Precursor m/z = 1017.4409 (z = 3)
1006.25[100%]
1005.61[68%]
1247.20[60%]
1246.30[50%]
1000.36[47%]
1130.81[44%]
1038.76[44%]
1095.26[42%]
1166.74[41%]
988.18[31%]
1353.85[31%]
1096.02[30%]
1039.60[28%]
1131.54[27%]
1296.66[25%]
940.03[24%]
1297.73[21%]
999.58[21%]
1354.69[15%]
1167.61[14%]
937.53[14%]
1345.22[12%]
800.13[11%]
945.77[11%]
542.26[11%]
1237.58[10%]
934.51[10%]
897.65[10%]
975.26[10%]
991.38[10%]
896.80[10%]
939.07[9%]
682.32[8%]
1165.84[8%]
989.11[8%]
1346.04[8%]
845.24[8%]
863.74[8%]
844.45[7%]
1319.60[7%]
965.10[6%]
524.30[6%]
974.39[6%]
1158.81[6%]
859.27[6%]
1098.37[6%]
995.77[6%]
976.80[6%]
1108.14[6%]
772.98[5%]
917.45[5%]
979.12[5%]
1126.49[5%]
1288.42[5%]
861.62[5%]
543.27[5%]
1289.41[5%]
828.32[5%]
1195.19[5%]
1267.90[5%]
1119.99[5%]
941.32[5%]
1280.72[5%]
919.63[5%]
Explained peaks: y12^2+ at 800.13, y14^2+ at 937.53, y15^2+ at 988.18, y16^2+ at 1038.76, y18^2+ at 1130.81, y20^2+ at 1246.30, y21^2+ at 1296.66, y22^2+ at 1353.85, y23^3+ at 945.77, b9 at 975.26, b5-H2O at 542.26, y17^2+ or b19^2+ at 1095.26
Likeliest peptide: ESQNTC[Carbamidomethyl]AALTTFQEC[Carbamidomethyl]DMSNLMEWRK
Assignment confidence: confident
Also possible: none
Modifications: carbamidomethylation on C6 and carbamidomethylation on C15; Chemical formula: C125H196N36O45S4; Explained intensity: 30%; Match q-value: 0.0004; Precursor neutral mass: 3049.301 Da; Order not shown by the fragments: E1-S2, C6-A7, A8-L9, F12-Q13, E14-K25

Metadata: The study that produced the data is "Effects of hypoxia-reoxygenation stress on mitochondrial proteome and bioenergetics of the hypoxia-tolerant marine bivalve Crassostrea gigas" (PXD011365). Source species: Magallana gigas. Conditions of this sample: material: gill mitochondria; extract: phosphoprotein-enriched mitochondrial proteins. Proteins were digested with trypsin. Fragment masses are of low resolution, good to about 0.5 m/z.